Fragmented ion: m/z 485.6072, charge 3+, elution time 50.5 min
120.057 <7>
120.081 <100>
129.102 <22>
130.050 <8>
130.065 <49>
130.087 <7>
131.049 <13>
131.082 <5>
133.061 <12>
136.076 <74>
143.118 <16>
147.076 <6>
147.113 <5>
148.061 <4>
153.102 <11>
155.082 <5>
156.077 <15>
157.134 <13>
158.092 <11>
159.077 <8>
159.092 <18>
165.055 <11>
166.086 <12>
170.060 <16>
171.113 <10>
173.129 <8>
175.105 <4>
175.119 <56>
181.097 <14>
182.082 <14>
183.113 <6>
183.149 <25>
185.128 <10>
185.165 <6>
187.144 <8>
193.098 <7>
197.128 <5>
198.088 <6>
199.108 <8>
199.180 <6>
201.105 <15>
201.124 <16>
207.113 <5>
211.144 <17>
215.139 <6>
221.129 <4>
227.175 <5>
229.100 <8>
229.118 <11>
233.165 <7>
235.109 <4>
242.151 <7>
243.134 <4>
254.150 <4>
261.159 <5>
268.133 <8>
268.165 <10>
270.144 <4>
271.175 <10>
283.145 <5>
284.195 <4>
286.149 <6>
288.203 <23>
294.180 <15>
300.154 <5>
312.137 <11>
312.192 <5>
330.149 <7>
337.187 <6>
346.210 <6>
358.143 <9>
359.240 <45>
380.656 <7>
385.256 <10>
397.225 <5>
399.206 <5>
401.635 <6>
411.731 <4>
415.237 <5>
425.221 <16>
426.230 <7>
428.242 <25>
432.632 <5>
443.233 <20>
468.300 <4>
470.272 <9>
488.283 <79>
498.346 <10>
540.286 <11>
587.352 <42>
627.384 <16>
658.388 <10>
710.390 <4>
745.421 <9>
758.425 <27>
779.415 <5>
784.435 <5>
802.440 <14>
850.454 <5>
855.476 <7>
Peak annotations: y1 (175.119); y2 (288.203); y3 (359.240); y4 (488.283); y5 (587.352); y5(2+) (294.180); y6 (658.388); y7 (745.421); y8 (802.440); b2 (229.100); b3 (330.149); b4 (443.233); b5 (540.286); b7 (710.390); y1-NH3 (158.092); y2-NH3 (271.175); y4-H2O (470.272); y8-H2O (784.435); b3-H2O (312.137); b4-H2O (425.221); b8-H2O (779.415); b9-H2O (850.454); a2 (201.105); a4 (415.237); int PLG (268.165); int AVE (300.154); int PTI (312.192)
Match: MPTIPLGSAVEAIR, probability 0.99
Modified residues: none
Chemical formula: C64H111N17O19S
Mass error: +2.4 ppm
Share of listed intensity explained: 35%
Cleavages seen: 12 of 13
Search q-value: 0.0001
Source protein: MICOS complex subunit Mic60 (Immt, Q8CAQ8)
Position in protein: 586-599
Protein's organism: Mus musculus
Order taken from the database: M1-P2

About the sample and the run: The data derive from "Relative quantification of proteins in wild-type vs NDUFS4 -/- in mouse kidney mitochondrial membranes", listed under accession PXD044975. Source organism: Mus musculus. Conditions of this sample: material: kidney mitochondrial membranes; genotype: Ndufs4 knockout (-/-); health: Leigh syndrome model; time: age 4-5 weeks. Proteins were proteolysed with trypsin. The peptide ions were fragmented by HCD; the mass spectrometer was Q Exactive HF.